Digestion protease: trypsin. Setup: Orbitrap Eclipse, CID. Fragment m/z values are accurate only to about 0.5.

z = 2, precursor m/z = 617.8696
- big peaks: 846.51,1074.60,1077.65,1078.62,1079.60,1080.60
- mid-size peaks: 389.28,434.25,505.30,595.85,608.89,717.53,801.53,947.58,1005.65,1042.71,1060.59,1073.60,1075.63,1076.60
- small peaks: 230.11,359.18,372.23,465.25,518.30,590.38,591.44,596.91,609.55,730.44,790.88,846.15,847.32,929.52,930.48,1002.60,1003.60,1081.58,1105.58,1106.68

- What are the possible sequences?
  (tmtpro)-EALVETLR, 0.99

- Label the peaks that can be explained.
  389.28 (y3) | 518.30 (y4) | 730.44 (y6) | 801.53 (y7) | 434.25 (b1) | 505.30 (b2) | 717.53 (b4) | 846.51 (b5) | 947.58 (b6) | 1060.59 (b7) | 372.23 (y3-NH3) | 929.52 (b6-H2O) | 1042.71 (b7-H2O) | 590.38 (a3) | 608.89 (prec-H2O²⁺) | 847.32 (b5 M+1) | 930.48 (b6-H2O M+1)